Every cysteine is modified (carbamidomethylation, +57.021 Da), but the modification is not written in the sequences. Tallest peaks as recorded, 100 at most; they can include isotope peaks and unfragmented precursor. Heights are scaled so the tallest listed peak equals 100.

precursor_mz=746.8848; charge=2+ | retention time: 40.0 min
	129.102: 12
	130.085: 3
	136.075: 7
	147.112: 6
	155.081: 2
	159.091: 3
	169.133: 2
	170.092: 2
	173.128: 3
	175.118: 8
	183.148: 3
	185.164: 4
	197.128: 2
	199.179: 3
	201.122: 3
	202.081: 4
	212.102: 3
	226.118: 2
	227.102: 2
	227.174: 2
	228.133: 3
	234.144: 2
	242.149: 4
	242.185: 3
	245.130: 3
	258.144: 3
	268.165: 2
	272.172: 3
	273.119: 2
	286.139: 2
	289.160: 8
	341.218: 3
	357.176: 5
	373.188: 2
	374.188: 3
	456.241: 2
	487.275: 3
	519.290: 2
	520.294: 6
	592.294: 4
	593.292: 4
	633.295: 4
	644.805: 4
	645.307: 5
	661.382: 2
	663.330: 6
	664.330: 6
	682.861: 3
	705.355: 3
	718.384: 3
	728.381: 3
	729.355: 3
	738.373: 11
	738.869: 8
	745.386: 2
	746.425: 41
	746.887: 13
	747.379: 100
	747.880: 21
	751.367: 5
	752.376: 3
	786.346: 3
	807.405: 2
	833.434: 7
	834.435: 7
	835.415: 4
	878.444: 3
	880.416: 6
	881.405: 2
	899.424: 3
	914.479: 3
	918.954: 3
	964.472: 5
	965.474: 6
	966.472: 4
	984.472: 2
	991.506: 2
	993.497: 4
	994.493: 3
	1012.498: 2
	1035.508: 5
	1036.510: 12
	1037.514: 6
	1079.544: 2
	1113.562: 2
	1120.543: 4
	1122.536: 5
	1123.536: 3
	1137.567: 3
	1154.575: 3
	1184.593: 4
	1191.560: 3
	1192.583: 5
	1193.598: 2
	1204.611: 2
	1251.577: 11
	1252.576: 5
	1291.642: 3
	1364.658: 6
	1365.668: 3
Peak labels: 175.118 -> y1, 242.185 -> b2, 289.160 -> y2, 664.330 -> y5, 738.373 -> prec-NH3++, 738.869 -> prec-NH3++ M+1, 751.367 -> y6, 752.376 -> y6 M+1, 880.416 -> y7, 993.497 -> y8, 994.493 -> y8 M+1, 1122.536 -> y9, 1123.536 -> y9 M+1, 1204.611 -> b10, 1251.577 -> y10, 1252.576 -> y10 M+1, 1364.658 -> y11, 1365.668 -> y11 M+1
Assignment: KLEEIESLFDNR (confidence 99%)
Modifications: none
Calculated monoisotopic mass: 1491.7569 Da
Precursor mass error: -1.3 ppm
Cleavages seen: 9 of 11
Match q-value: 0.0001
Precursor neutral mass: 1491.755 Da

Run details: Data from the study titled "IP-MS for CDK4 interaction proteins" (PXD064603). The sample is from Homo sapiens. Recorded for this sample: strain: HEK-293T; material: cells; genotype: Flag empty vector; treatment: anti-Flag immunoprecipitation; time: 48 h after transfection; extract: Flag M2-agarose pull-down, SDS-PAGE. The proteins were cleaved with trypsin. Run on Orbitrap Fusion Lumos, fragmented with HCD.